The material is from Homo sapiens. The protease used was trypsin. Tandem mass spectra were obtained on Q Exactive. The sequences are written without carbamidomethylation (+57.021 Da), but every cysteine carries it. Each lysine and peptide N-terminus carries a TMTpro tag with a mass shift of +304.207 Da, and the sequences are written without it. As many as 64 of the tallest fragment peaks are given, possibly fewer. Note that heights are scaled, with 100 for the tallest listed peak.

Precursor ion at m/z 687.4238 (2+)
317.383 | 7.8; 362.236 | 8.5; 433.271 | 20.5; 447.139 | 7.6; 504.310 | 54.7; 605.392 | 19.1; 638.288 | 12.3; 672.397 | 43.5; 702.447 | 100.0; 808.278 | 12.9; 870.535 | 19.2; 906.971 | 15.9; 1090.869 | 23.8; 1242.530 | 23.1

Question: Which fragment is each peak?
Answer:
- 605.392: y3
- 702.447: y4
- 870.535: y6
- 362.236: b1
- 433.271: b2
- 504.310: b3
- 672.397: b5

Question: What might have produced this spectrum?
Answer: {"GAAPAPPGK": 0.99}

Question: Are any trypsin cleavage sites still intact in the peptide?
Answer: No, none.

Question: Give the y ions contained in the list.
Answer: y3, y4 and y6.

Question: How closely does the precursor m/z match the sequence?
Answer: Compared with the calculated m/z (687.4235), the error amounts to +0.5 ppm.